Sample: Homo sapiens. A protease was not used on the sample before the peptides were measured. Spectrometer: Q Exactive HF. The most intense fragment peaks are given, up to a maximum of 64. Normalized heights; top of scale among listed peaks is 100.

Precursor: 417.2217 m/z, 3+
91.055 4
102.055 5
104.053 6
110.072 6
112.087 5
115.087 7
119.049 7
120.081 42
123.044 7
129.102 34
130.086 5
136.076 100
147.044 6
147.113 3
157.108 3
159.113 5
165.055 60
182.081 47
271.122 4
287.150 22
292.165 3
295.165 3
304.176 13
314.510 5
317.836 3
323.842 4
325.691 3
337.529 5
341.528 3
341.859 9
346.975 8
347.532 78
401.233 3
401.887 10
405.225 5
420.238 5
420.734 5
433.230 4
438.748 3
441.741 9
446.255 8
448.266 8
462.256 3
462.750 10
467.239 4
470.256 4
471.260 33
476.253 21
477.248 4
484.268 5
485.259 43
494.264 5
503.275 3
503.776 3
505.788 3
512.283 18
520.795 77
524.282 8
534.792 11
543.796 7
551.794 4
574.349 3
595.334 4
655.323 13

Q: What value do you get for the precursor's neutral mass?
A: 1248.643 Da [(m/z − 1.00728) × 3].

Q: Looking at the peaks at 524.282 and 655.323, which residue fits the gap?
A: The residue matching the gap of 131.041 is methionine (M), residue mass 131.040.

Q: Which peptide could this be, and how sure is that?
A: FRYKMRSVY (almost certain)

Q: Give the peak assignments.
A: 182.081 [y1], 524.282 [y4], 655.323 [y5], 551.794 [y8^2], 304.176 [b2], 467.239 [b3], 595.334 [b4], 441.741 [b6^2], 485.259 [b7^2], 534.792 [b8^2], 287.150 [b2-NH3], 433.230 [b6-NH3^2], 476.253 [b7-H2O^2], 292.165 [int(YK)], 448.266 [int(RYK)], 503.275 [int(KMRS)], 104.053 [Imm-M], 112.087 [Imm-R-NH3], 120.081 [Imm-F], 136.076 [Imm-Y]

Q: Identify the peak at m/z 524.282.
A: mz=524.282; ion=y4; description=the last 4 residues (RSVY), charge 1+

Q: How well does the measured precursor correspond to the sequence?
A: Referenced to the computed m/z of 417.2219, the error is -0.4 ppm.

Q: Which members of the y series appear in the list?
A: y1, y4, y5 and y8.